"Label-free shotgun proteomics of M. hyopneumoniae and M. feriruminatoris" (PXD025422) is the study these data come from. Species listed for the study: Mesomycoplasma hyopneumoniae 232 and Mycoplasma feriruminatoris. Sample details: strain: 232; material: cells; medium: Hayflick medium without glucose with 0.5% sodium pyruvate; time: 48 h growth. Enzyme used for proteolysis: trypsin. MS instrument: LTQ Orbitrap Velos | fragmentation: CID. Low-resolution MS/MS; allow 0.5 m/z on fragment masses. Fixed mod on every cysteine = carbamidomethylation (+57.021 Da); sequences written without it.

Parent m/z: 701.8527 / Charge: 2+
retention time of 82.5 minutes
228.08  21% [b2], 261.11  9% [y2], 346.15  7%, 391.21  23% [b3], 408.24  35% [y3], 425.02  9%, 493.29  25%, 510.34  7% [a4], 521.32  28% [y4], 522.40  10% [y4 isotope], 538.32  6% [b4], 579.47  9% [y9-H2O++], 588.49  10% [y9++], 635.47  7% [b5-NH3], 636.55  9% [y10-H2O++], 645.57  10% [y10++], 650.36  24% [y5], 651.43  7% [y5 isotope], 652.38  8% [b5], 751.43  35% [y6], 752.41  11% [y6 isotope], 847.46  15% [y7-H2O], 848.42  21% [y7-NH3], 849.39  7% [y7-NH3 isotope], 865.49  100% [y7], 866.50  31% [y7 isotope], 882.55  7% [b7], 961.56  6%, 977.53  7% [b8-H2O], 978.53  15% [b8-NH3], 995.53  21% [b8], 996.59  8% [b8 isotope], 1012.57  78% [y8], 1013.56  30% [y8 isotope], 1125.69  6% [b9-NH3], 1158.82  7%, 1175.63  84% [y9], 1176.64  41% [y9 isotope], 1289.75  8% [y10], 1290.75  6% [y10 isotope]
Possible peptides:
  INYFNTEIFNK (confidence 0.99)
Chemical formula: C66H95N15O19
Calculated monoisotopic mass: 1401.6929 Da
Precursor mass error: -1.4 ppm
Matched intensity: 93%
Backbone bonds with an ion: 9 of 10
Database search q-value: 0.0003
Observed mass: 1401.691 Da